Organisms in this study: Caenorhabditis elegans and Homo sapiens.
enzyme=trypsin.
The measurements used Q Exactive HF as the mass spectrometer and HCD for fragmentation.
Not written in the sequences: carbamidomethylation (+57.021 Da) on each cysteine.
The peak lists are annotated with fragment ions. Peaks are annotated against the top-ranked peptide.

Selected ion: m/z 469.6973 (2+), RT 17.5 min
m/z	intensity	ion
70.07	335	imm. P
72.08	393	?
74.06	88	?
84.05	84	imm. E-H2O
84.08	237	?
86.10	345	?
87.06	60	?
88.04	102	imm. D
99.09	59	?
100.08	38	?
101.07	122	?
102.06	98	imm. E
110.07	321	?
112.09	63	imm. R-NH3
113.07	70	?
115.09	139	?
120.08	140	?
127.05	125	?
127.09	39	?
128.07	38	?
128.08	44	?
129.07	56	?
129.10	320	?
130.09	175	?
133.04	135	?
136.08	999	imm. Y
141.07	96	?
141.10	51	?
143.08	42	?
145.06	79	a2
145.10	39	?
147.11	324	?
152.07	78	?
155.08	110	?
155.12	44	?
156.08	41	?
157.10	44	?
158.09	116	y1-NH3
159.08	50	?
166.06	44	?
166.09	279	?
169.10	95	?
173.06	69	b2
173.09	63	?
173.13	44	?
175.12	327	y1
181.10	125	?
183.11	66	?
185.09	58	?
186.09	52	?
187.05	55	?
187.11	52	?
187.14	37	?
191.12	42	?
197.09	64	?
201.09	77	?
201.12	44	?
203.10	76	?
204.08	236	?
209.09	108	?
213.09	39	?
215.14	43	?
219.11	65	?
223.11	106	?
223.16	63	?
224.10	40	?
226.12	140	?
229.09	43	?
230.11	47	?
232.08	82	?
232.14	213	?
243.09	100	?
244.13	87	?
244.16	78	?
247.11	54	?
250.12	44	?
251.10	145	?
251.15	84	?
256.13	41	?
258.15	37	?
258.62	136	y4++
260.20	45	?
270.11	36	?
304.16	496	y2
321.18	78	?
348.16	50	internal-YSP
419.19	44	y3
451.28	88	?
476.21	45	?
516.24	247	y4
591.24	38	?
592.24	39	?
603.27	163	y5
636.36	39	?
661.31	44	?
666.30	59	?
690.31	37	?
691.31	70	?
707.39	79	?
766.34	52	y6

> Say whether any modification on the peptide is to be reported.
No modification to report.

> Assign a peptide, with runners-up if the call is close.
{"GDYSPDER": "99%"}

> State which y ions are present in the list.
y1, y2, y3, y4, y5 and y6.